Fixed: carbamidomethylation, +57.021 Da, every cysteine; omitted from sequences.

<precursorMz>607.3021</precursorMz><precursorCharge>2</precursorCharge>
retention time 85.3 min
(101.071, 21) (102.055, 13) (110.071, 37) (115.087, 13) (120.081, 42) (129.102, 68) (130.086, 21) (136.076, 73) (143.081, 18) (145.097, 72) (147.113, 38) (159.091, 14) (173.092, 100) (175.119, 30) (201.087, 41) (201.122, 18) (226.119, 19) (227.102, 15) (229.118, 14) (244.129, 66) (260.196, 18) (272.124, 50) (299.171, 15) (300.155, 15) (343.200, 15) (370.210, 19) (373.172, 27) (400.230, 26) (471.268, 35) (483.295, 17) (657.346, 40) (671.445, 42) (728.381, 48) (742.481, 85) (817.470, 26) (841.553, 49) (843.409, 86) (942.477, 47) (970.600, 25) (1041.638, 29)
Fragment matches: y1 +R (175.119), y4 +GPA (400.230), y5 +A (471.268), y6 +W (657.346), y7 +A (728.381), y8 +D (843.409), y9 +V (942.477), b3 +N[Deamidated]GV (272.124), a3 (244.129), internal AGP (226.119), W immonium (159.091)
Top candidate: N[Deamidated]GVVDAWAGPAR, probability 0.95
Modified residues: deamidation on N1
Calculated monoisotopic mass: 1212.5887 Da
Share of listed intensity explained: 32%
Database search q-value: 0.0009
From protein: Leukosialin (Spn, P15702)
Residues: 291-302
Observed mass: 1212.590 Da

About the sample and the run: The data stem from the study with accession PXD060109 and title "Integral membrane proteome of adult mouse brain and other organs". The sample under study is from Mus musculus. The sample: genotype: wild type; material: lung; extract: integral membrane fraction (carbonate-extracted); time: adult. The digest was prepared with trypsin.